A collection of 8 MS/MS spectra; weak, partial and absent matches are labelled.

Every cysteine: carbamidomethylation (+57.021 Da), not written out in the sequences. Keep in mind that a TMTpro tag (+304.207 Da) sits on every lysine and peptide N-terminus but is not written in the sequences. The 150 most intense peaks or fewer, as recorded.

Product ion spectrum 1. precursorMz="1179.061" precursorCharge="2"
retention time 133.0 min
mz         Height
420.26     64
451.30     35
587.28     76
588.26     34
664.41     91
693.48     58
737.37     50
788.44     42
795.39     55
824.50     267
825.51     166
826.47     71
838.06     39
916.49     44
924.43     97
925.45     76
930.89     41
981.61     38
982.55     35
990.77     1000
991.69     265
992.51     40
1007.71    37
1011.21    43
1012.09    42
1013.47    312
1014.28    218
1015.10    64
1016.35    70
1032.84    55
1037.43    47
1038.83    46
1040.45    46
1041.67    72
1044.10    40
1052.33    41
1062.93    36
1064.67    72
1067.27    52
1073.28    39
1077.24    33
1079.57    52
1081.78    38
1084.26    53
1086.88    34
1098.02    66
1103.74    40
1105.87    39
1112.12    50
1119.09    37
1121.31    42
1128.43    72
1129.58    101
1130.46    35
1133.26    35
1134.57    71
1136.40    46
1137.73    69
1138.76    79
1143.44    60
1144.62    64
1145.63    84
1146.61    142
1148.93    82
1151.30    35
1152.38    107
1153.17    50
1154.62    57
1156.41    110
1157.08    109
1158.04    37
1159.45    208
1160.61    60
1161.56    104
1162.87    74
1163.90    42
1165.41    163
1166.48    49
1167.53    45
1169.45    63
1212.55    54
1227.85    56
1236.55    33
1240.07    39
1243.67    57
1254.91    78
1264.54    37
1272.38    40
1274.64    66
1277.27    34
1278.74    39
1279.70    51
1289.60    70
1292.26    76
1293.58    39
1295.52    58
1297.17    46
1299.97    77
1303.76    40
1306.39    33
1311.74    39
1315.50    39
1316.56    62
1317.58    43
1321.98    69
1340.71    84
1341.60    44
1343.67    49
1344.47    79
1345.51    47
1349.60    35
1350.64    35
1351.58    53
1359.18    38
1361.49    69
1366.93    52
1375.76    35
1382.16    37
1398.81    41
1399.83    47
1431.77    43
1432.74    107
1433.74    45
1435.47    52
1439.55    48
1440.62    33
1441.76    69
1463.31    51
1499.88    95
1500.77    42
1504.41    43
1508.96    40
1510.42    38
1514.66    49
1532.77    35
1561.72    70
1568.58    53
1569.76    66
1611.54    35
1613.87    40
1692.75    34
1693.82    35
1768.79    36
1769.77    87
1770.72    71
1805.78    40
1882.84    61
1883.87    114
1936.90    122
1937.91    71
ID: DMLMEGTEEVEAELPDSR isolated at M+2 0.85; or anything else 0.15
Modified residues: only the fixed ones | Explained intensity: 8% | Backbone bonds with an ion: 9 of 17
Peak annotations: 420.26 = b(1) | 587.28 = y(5) | 588.26 = y(5) isotope | 664.41 = b(3) | 795.39 = b(4) | 916.49 = y(8) | 924.43 = b(5) | 981.61 = b(6) | 1064.67 = b(7)-H2O | 1144.62 = y(10) | 1340.71 = b(9) | 1341.60 = b(9) isotope | 1431.77 = y(13) | 1768.79 = b(13)

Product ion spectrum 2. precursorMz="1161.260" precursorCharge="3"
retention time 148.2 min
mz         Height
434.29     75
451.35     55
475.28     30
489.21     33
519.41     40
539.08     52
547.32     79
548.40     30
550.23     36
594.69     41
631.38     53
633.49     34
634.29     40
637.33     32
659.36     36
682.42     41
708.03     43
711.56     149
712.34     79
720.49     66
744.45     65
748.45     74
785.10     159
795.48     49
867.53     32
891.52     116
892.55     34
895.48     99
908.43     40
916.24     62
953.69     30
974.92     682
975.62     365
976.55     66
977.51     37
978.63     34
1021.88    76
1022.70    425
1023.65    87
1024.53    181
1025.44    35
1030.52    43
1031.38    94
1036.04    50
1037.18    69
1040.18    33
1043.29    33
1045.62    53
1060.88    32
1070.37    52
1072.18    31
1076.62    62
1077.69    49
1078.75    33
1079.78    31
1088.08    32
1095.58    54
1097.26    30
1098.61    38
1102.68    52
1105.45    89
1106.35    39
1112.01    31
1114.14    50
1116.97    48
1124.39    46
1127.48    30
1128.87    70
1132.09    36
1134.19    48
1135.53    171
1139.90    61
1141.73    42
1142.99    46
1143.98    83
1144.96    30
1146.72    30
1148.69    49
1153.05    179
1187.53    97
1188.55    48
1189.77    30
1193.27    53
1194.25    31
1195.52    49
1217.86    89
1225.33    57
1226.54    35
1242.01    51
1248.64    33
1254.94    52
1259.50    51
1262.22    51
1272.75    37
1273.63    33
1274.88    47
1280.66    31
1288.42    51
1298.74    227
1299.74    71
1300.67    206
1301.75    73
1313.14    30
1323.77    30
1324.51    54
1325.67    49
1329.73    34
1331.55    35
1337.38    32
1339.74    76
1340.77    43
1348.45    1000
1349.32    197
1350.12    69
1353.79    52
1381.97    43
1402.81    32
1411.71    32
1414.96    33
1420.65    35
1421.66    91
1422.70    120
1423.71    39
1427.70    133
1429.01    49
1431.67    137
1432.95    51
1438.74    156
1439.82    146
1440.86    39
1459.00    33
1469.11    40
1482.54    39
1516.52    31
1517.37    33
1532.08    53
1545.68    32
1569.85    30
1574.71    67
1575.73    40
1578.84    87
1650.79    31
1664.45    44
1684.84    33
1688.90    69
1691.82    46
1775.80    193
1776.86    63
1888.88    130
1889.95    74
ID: VDYILSVMNVPDFDFPPEFYEHAK isolated at M+1 0.20; or VDYILSVMN[Deamidated]VPDFDFPPEFYEHAK 0.20; or anything else 0.60
Peak annotations for the leading candidate: 451.35 = y(1) | 519.41 = b(2) | 659.36 = y(3) | 682.42 = b(3) | 711.56 = y(9)++ | 785.10 = y(10)++ | 795.48 = b(4) | 1098.61 = y(6) | 1339.74 = b(9) | 1340.77 = b(9) isotope | 1421.66 = y(9) | 1438.74 = b(10) | 1439.82 = b(10) isotope | 1650.79 = b(12)

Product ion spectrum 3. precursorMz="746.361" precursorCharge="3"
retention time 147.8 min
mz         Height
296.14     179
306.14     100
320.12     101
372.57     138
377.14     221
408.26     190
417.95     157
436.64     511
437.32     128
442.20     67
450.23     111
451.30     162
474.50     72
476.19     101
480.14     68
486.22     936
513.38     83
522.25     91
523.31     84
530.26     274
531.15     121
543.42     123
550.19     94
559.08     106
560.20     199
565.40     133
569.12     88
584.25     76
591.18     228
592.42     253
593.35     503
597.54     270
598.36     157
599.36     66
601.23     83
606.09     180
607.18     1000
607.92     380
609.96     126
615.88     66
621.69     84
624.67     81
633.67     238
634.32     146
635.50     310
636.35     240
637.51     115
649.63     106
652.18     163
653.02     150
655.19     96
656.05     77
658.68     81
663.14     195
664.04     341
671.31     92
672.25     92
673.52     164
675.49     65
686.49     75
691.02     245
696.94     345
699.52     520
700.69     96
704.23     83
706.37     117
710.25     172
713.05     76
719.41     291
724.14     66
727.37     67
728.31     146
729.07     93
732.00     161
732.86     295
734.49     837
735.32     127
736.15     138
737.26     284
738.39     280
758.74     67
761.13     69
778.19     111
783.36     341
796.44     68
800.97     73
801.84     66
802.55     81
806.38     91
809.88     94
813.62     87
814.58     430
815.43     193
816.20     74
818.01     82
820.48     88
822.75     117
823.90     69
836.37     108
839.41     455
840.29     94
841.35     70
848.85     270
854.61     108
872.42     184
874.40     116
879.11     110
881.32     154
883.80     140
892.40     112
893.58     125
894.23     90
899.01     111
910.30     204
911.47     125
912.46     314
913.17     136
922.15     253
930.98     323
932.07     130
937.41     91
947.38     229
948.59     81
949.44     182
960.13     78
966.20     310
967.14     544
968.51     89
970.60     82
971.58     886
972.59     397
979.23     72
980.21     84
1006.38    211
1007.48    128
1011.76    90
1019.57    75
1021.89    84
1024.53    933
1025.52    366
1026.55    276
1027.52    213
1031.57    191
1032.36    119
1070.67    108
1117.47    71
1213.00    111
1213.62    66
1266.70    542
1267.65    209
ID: LFSMEN[Deamidated]WGGATFDVAMR 0.70; or LFSMENWGGATFDVAMR isolated at M+1 0.25
Peak annotations for the leading candidate: 306.14 = y(2) | 377.14 = y(3) | 476.19 = y(4) | 565.40 = b(2) | 591.18 = y(5) | 783.36 = b(4) | 839.41 = y(7) | 840.29 = y(7) isotope | 910.30 = y(8) or y(16)++ | 912.46 = b(5) | 930.98 = b(14)++ | 966.20 = b(15)++ | 1024.53 = y(10) | 1025.52 = y(10) isotope | 1213.62 = b(7)

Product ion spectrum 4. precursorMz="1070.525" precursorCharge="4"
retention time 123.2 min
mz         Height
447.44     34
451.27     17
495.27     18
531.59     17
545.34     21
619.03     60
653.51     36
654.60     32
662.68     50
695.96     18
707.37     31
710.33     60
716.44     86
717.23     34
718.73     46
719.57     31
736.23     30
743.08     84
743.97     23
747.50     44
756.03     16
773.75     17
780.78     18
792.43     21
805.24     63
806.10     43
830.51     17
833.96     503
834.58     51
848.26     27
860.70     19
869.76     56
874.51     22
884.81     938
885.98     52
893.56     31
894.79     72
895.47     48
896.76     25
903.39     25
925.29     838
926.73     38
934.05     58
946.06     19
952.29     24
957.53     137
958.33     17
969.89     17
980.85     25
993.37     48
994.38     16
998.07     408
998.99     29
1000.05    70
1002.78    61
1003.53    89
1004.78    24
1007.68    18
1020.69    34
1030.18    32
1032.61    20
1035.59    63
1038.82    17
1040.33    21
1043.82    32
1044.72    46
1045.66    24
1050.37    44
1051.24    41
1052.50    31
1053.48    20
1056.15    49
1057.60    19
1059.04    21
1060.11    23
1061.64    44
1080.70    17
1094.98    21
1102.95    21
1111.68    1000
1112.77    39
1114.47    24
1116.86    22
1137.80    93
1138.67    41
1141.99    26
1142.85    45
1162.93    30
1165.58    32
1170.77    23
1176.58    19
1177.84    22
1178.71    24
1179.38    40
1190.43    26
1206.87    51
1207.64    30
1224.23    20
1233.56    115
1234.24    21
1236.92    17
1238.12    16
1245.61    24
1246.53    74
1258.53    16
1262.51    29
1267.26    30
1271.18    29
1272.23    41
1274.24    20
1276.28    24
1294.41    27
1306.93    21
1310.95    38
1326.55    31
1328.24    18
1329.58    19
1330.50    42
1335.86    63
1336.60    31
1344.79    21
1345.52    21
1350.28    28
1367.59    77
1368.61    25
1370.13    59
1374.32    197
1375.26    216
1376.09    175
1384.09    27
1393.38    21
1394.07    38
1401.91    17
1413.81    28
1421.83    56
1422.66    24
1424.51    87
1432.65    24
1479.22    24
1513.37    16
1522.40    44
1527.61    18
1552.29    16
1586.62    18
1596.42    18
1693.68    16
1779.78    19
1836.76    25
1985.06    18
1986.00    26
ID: GVKPVFSIGDEEEYDTDEIDSSSMSDDDRK isolated at M+1 0.99
Modified residues: only the fixed ones | Explained intensity: 23% | Backbone bonds with an ion: 4 of 29
Peak annotations: 716.44 = y(10)++ | 884.81 = y(20)-H2O+++ | 893.56 = b(3) | 925.29 = b(12)-H2O++ | 1137.80 = b(15)++ | 1141.99 = y(17)++ | 1424.51 = b(20)++

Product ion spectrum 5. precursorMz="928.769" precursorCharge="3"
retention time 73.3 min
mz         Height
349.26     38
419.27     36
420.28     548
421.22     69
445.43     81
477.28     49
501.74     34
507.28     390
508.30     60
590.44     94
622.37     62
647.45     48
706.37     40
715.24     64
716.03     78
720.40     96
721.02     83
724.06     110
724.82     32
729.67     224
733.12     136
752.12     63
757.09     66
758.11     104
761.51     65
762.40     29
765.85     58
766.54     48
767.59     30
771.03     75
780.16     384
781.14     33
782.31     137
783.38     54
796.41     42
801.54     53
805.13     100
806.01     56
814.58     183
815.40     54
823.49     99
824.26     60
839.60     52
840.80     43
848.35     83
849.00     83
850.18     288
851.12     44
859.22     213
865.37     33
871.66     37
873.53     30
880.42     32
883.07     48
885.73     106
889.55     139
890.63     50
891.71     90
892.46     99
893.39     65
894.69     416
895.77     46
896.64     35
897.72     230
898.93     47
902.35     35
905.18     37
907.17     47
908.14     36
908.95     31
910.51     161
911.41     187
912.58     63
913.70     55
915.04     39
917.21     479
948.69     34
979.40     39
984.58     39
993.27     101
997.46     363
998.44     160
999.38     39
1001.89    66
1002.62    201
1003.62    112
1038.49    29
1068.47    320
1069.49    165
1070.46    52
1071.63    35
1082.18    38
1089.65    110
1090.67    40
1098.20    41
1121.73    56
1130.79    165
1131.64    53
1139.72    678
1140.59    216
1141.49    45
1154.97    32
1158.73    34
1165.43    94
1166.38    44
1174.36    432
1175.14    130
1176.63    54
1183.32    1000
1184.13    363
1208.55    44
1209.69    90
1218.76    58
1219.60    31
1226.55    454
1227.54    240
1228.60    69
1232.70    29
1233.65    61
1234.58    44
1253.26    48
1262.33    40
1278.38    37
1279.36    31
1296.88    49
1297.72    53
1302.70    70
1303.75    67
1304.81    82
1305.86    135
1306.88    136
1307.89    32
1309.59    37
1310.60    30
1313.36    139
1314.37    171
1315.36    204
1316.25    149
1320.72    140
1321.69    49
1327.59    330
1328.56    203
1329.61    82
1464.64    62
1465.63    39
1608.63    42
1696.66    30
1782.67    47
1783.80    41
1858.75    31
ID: N[Deamidated]GLGNQLSSGSHTSAASQCDSASSR 0.95
Modified residues: deamidation on N1 | Explained intensity: 60% | Backbone bonds with an ion: 21 of 24
Peak annotations: 349.26 = y(3) | 420.28 = y(4) or b(1) | 445.43 = b(6)++ | 477.28 = b(2) | 507.28 = y(5) | 508.30 = y(5) isotope | 590.44 = b(3) | 622.37 = y(6) | 647.45 = b(4) | 720.40 = b(12)-H2O++ | 724.06 = y(14)-H2O++ | 729.67 = b(12)++ | 733.12 = y(14)++ | 761.51 = b(5) | 762.40 = b(5) isotope | 780.16 = b(13)++ | 782.31 = y(7) | 783.38 = y(7) isotope | 805.13 = y(16)++ | 814.58 = b(14)-H2O++ | 823.49 = b(14)++ | 848.35 = y(17)++ | 850.18 = b(15)-H2O++ | 859.22 = b(15)++ | 889.55 = b(6) | 890.63 = b(6) isotope | 891.71 = y(18)++ | 894.69 = b(16)++ | 910.51 = y(8) | 979.40 = y(9)-H2O | 984.58 = b(7)-H2O | 993.27 = b(18)-H2O++ | 997.46 = y(9) | 998.44 = y(9) isotope | 1002.62 = b(7) | 1003.62 = b(7) isotope | 1068.47 = y(10) | 1082.18 = b(19)++ | 1089.65 = b(8) | 1090.67 = b(8) isotope | 1098.20 = y(22)++ | 1130.79 = b(20)-H2O++ | 1139.72 = b(20)++ | 1176.63 = b(9) | 1183.32 = b(21)++ or y(24)++ | 1208.55 = y(12)-H2O | 1209.69 = b(22)-H2O++ | 1218.76 = b(22)++ | 1226.55 = y(12) | 1227.54 = y(12) isotope | 1233.65 = b(10) | 1234.58 = b(10) isotope | 1302.70 = b(11)-H2O | 1305.86 = b(24)++ | 1309.59 = y(13)-H2O | 1320.72 = b(11) | 1321.69 = b(11) isotope | 1327.59 = y(13) | 1328.56 = y(13) isotope | 1464.64 = y(14) | 1465.63 = y(14) isotope | 1608.63 = y(16)

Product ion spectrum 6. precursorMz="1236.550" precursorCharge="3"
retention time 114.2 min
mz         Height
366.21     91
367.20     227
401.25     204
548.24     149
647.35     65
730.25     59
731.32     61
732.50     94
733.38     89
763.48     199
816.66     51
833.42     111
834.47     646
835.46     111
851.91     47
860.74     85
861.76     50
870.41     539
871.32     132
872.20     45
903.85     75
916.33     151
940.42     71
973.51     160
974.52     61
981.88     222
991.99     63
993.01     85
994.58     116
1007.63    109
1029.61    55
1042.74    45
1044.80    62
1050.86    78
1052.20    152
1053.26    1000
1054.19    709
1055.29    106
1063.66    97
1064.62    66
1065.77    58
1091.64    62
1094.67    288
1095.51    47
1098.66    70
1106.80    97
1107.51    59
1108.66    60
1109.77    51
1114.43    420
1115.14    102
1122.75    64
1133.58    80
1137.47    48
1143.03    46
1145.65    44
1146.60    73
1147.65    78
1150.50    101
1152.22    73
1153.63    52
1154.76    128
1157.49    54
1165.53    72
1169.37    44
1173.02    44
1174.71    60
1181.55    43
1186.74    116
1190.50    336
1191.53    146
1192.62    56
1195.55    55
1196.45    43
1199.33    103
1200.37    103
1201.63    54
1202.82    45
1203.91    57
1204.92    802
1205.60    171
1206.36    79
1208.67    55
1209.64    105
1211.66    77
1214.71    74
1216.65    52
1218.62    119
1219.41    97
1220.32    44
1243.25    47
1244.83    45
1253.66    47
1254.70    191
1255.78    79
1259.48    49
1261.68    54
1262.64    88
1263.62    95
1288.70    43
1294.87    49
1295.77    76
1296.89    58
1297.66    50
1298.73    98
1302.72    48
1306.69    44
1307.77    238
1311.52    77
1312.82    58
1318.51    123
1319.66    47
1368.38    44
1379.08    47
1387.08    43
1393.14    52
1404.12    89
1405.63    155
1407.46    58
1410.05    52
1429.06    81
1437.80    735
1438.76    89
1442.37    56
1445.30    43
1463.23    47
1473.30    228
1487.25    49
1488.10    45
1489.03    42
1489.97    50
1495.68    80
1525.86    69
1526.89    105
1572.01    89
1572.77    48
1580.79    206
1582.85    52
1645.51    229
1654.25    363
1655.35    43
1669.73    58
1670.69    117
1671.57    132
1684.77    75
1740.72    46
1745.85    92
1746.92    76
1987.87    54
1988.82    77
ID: LDTEAPYCGPSSYN[Deamidated]QGQESGAGCGPGDVFPER 0.40; or LDTEAPYCGPSSYNQGQ[Deamidated]ESGAGCGPGDVFPER 0.30; or LDTEAPYCGPSSYNQ[Deamidated]GQESGAGCGPGDVFPER 0.25
Peak annotations for the leading candidate: 401.25 = y(3) | 548.24 = y(4) | 647.35 = y(5) | 763.48 = b(4) | 834.47 = b(5) | 835.46 = b(5) isotope | 860.74 = y(17)++ | 916.33 = y(8) | 973.51 = y(9) | 974.52 = y(9) isotope | 981.88 = y(19)++ | 1063.66 = y(20)++ | 1094.67 = b(7) | 1095.51 = b(7) isotope | 1106.80 = y(21)++ | 1133.58 = y(10) | 1150.50 = y(22)++ | 1186.74 = b(19)-H2O++ | 1190.50 = y(11) | 1191.53 = y(11) isotope | 1195.55 = b(19)++ | 1199.33 = y(23)++ | 1218.62 = y(24)-H2O++ | 1254.70 = b(8) | 1255.78 = b(8) isotope | 1261.68 = y(12) | 1298.73 = y(25)-H2O++ | 1307.77 = y(25)++ | 1318.51 = y(13) | 1319.66 = y(13) isotope | 1405.63 = y(14) | 1429.06 = y(27)-NH3++ or y(27)-H2O++ | 1437.80 = y(27)++ | 1473.30 = y(28)++ | 1495.68 = b(11) | 1580.79 = b(28)++ | 1582.85 = b(12) | 1645.51 = b(29)-H2O++ or y(31)++ | 1654.25 = b(29)++ | 1745.85 = b(13) | 1746.92 = b(13) isotope | 1988.82 = b(15)

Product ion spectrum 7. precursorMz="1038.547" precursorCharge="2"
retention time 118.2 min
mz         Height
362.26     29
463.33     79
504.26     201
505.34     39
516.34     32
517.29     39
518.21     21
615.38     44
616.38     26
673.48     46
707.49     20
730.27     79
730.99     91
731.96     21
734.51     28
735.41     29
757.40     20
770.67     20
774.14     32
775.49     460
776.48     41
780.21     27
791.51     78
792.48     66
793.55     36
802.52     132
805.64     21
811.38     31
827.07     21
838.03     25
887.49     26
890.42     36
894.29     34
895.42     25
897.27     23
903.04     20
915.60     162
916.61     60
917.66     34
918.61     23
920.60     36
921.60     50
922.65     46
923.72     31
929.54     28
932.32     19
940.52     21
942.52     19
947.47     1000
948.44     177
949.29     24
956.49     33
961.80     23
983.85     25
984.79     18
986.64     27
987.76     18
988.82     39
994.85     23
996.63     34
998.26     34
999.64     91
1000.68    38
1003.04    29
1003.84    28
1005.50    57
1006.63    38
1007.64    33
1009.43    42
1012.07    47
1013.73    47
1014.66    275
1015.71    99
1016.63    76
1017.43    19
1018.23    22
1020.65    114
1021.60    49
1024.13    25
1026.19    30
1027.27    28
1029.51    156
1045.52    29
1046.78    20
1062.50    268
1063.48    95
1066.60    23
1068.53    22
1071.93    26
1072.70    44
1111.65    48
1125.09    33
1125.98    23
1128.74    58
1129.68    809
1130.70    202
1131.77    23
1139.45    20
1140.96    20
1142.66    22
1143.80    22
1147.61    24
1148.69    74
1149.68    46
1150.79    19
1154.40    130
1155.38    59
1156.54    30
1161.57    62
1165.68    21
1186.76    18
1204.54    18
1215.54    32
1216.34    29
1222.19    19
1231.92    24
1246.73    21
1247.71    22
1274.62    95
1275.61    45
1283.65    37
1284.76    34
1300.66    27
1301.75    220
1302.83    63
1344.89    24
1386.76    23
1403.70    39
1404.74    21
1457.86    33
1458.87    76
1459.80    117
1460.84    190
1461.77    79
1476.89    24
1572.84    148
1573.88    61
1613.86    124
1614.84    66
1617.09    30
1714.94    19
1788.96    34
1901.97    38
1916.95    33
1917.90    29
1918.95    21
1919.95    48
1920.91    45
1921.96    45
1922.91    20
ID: GTPLELVN[Deamidated]GDGVDSEIR 0.99
Modified residues: deamidation on N8 | Explained intensity: 59% | Backbone bonds with an ion: 13 of 16
Peak annotations: 362.26 = b(1) | 463.33 = b(2) | 504.26 = y(4) | 505.34 = y(4) isotope | 673.48 = b(4) | 757.40 = y(7)-H2O | 775.49 = y(7) | 776.48 = y(7) isotope | 802.52 = b(5) | 887.49 = a(6) | 890.42 = y(8) | 915.60 = b(6) | 916.61 = b(6) isotope | 929.54 = y(9)-H2O | 947.47 = y(9) | 948.44 = y(9) isotope | 986.64 = a(7) | 996.63 = b(7)-H2O | 1014.66 = b(7) | 1015.71 = b(7) isotope | 1029.51 = precursor-H2O++ | 1045.52 = y(10)-NH3 | 1062.50 = y(10) | 1063.48 = y(10) isotope | 1111.65 = b(8)-H2O | 1129.68 = b(8) | 1130.70 = b(8) isotope | 1161.57 = y(11) | 1186.76 = b(9) | 1274.62 = y(12) | 1275.61 = y(12) isotope | 1283.65 = b(10)-H2O | 1301.75 = b(10) | 1302.83 = b(10) isotope | 1403.70 = y(13) | 1404.74 = y(13) isotope | 1457.86 = b(12) | 1572.84 = b(13) | 1573.88 = b(13) isotope | 1613.86 = y(15) | 1614.84 = y(15) isotope | 1788.96 = b(15) | 1901.97 = b(16)

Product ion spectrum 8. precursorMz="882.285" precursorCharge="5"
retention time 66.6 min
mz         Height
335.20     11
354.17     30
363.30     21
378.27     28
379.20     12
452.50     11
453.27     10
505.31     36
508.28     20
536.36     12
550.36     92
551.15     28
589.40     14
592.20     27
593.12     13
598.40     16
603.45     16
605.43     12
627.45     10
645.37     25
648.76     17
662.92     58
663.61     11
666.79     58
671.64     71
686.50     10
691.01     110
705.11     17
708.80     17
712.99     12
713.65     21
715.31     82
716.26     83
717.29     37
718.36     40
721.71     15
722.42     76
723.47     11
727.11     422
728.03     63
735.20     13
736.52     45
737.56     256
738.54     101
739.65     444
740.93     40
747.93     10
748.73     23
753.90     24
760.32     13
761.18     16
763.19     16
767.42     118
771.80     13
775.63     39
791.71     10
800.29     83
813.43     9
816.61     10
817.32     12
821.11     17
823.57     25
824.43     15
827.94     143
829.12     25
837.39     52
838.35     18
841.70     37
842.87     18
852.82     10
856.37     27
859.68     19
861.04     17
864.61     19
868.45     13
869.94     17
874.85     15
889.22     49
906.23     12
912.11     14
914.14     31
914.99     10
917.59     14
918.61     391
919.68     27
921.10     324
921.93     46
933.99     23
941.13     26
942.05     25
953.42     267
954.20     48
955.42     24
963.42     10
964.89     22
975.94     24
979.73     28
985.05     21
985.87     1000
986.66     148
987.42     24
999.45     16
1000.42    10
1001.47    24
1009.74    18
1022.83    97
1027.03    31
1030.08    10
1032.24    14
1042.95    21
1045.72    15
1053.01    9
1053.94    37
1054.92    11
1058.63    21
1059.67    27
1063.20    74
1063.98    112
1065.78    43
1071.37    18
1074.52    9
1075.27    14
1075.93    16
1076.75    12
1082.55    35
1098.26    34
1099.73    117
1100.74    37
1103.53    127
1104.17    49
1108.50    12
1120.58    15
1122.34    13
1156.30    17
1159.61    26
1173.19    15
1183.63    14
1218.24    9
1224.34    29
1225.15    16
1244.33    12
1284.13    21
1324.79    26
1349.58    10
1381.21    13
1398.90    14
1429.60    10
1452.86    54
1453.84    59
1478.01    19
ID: KPPPAPQQPPPPPAPHPQQHPQQHPQNQAHGK isolated at M+1 0.75; or KPPPAPQQPPPPPAPHPQQ[Deamidated]HPQQHPQNQAHGK 0.05; or anything else 0.20
Peak annotations for the leading candidate: 550.36 = b(5)++ | 645.37 = y(3) | 716.26 = y(4) | 717.29 = y(4) isotope | 727.11 = b(8)++ | 737.56 = b(1) | 738.54 = b(1) isotope | 800.29 = y(18)+++ | 921.10 = b(12)++ or y(22)+++ | 953.42 = y(23)+++ | 985.87 = y(24)+++ | 1099.73 = b(5) | 1100.74 = b(5) isotope | 1103.53 = y(27)+++ | 1324.79 = b(7) | 1452.86 = b(8) | 1453.84 = b(8) isotope

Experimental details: Sample species: Homo sapiens. Conditions of this sample: strain: HEK293A; material: cells; extract: streptavidin pulldown of biotinylated proteins; multiplexed conditions: Galphaq(Q209L)-TurboID, Galphaq(wild type)-TurboID, TurboID-CaaX control. The peptides result from digestion with trypsin. Mass spectrometer: Orbitrap Fusion. Fragmentation method: CID. MS2 resolution: low (0.5 m/z tolerance).